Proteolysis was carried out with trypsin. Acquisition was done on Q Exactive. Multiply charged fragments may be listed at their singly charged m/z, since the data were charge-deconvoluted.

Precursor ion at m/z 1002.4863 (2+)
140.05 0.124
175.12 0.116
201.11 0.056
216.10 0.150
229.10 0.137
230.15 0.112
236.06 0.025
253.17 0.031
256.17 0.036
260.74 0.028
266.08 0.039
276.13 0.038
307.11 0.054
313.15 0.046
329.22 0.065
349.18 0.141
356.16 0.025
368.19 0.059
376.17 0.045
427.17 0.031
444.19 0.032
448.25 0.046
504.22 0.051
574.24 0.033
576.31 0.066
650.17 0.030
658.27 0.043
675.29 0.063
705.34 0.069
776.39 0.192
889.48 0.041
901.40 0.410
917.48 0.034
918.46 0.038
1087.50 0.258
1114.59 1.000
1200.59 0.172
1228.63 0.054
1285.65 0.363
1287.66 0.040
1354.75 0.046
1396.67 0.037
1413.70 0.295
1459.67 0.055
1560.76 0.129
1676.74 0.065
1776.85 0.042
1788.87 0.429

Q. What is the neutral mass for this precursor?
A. 2002.958 Da; that is (m/z − 1.00728) times 2.

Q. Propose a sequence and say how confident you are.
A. TNPMFQGNPQLAEQVSSR (99%)

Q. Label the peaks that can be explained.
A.
mz,ion
1114.59,y10
1788.87,y16
1285.65,y12
1413.70,y13
776.39,y7
216.10,b2
349.18,y3
229.10,internal-PM
1560.76,y14
175.12,y1
705.34,y6
576.31,y5
675.29,internal-PMFQGN
201.11,internal-PM-CO
1228.63,y11
504.22,internal-PMFQ
448.25,y4
313.15,b3
376.17,internal-PMF
889.48,y8
276.13,internal-FQ
1396.67,y13-NH3
444.19,b4
427.17,b4-NH3

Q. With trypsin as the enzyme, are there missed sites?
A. Count: 0.

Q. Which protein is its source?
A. STI1 domain-containing protein (NEMVEDRAFT_v1g217624, A7SUC4), residues 181 to 198.

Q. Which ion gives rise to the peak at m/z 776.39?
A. The ion observed at m/z 776.39 is y7. It represents the last 7 residues (AEQVSSR), charge 1+.